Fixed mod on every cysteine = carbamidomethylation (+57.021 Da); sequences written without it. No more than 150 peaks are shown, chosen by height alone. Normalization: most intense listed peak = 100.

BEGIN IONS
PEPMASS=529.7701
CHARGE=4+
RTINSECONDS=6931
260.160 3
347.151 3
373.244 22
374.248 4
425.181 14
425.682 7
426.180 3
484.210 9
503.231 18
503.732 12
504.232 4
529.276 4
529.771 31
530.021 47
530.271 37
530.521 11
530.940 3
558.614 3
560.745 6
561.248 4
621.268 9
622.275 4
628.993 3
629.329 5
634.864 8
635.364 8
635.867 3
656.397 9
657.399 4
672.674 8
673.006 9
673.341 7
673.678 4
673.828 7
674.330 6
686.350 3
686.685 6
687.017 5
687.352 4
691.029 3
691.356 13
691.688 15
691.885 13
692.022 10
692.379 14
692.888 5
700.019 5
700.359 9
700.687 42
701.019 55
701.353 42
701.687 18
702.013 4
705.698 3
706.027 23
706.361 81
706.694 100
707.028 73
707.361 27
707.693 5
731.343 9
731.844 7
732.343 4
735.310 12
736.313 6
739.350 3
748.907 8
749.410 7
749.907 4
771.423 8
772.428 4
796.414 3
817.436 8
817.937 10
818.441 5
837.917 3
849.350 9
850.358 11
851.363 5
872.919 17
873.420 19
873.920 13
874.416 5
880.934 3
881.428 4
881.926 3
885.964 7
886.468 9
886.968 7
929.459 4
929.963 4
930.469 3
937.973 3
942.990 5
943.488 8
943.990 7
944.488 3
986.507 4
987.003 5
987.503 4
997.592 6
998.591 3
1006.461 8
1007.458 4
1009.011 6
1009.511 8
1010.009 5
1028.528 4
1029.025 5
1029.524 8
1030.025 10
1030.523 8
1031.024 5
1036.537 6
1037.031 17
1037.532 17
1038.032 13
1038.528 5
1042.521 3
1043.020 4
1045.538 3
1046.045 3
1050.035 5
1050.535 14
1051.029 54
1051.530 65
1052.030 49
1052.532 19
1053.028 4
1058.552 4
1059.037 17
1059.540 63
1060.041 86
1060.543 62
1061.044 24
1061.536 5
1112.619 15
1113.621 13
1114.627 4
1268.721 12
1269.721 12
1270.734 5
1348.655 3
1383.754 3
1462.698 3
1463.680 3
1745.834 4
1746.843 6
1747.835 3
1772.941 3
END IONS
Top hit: EILSPVDIIDRNNHHNMV, 0.99
Modified residues: none | Calculated monoisotopic mass: 2115.0531 Da | Intensity explained: 36% | Bonds covered: 13 of 17 | Measured neutral mass: 2115.051 Da
Assignments: 530.021 prec 4+ 13C, 530.271 prec 4+ 13C2, 529.771 prec 4+, 706.027 prec 3+, 373.244 c3, 873.420 z15 2+ 13C, 503.231 z8 2+, 872.919 z15 2+, 1112.619 c10, 425.181 z7 2+, 1113.621 c10 13C, 873.920 z15 2+ 13C2, 1269.721 c11 13C, 503.732 z8 2+ 13C, 1268.721 c11, 735.310 z6, 530.521 prec 4+ 13C3, 850.358 z7+H, 817.937 c14 2+ 13C, 886.468 c15 2+ 13C, 621.268 z5, 673.006 c17 3+ 13C, 484.210 z4, 731.343 z12 2+, 849.350 z7, 656.397 c6, 672.674 c17 3+, 1006.461 z8+H, 634.864 c11 2+, 817.436 c14 2+, 943.488 c16 2+ 13C, 748.907 c13 2+, 635.364 c11 2+ 13C, 771.423 c7, 425.682 z7 2+ 13C, 673.828 z11 2+, 943.990 c16 2+ 13C2, 749.410 c13 2+ 13C, 885.964 c15 2+, 886.968 c15 2+ 13C2, 673.341 c17 3+ 13C2, 731.844 z12 2+ 13C, 997.592 c9, 736.313 z6 13C, 674.330 z11 2+ 13C, 560.745 z9 2+, 1746.843 z15+H 13C, 942.990 c16 2+, 1270.734 c11 13C2, 818.441 c14 2+ 13C2, 874.416 z15 2+ 13C3, 629.329 c16 3+ 13C, 851.363 z7+H 13C, 1007.458 z8+H 13C, 1114.627 c10 13C2, 749.907 c13 2+ 13C2, 1745.834 z15+H, 374.248 c3 13C, 657.399 c6 13C, 929.963 z16 2+ 13C, 622.275 z5+H, 732.343 z12 2+ 13C2, 504.232 z8 2+ 13C2, 772.428 c7 13C, 929.459 z16 2+, 561.248 z9 2+ 13C, 673.678 c17 3+ 13C3, 944.488 c16 2+ 13C3, 628.993 c16 3+, 998.591 c9 13C, 260.160 c2, 426.180 z7 2+ 13C2, 1747.835 z15+H 13C2, 930.469 z16 2+ 13C2, 635.867 c11 2+ 13C2, 347.151 z3

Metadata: Organism of origin: Mus musculus. The sample: run type: fraction series; strain: C57BL/6; material: hippocampus; extract: synaptosome fraction; treatment: DSSO cross-linking; fraction: SCX fraction 18. The enzyme used for digestion was trypsin. Fragmentation: ETD; instrument: LTQ Orbitrap Elite.